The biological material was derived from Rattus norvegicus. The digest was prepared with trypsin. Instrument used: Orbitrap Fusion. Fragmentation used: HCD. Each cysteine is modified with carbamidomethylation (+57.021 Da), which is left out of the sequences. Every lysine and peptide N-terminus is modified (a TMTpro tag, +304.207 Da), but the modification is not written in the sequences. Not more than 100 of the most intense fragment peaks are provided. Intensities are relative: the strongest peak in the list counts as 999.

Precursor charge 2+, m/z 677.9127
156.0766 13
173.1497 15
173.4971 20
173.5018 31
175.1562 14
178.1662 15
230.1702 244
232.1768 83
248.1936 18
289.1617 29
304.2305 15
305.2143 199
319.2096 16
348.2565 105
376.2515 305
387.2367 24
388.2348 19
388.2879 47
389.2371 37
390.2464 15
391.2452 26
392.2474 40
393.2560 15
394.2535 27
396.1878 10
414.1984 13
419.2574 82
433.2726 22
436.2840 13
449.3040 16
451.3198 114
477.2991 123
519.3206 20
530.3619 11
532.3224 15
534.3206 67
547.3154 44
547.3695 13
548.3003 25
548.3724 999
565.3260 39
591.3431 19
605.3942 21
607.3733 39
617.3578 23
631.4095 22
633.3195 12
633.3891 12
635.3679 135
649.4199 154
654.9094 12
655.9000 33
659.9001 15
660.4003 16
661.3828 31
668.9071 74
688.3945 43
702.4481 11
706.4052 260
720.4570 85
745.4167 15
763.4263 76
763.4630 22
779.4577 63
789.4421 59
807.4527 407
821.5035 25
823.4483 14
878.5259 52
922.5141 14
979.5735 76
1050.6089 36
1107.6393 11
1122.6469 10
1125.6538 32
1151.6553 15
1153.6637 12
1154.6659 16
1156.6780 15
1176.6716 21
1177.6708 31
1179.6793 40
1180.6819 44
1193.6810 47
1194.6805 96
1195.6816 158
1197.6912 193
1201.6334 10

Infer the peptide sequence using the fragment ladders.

Precursor (2+) at m/z 677.9127: neutral mass 1353.811 Da.

Here is the y series, read from the C-terminus and starting from water plus a proton (19.018):
y1 451.3198: +432.3020 = K(+304.21)
y2 548.3724: +97.0526 = P
y3 649.4199: +101.0475 = T
y4 720.4570: +71.0371 = A
y5 821.5035: +101.0465 = T
y6 878.5259: +57.0224 = G
y7 979.5735: +101.0476 = T
From the end of the y ladder to the whole peptide (MH+): 375.24 = A with the terminal +304.21

With a proton (1.007) as the starting point, the b ladder from the N-terminus reads:
b1 376.2515: +375.2442 = A with the terminal +304.21
b2 477.2991: +101.0476 = T
b3 534.3206: +57.0215 = G
b4 635.3679: +101.0473 = T
b5 706.4052: +71.0373 = A
b6 807.4527: +101.0475 = T
Step from the final b ion to the whole peptide (MH+ - H2O): 529.35 = a gap, perhaps K(+304.21) + P

This spectrum was matched to ATGTATPK, which has a computed mass of 1353.811 Da.

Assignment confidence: 99%
Peak annotations:
451.3198  y1
548.3724  y2
649.4199  y3
720.4570  y4
821.5035  y5
878.5259  y6
979.5735  y7
376.2515  b1
477.2991  b2
534.3206  b3
635.3679  b4
706.4052  b5
807.4527  b6
530.3619  y2-18
631.4095  y3-18
702.4481  y4-18
617.3578  b4-18
688.3945  b5-18
789.4421  b6-18
348.2565  a1
449.3040  a2
607.3733  a4
779.4577  a6
668.9071  precursor-18^2+
305.2143  whole tag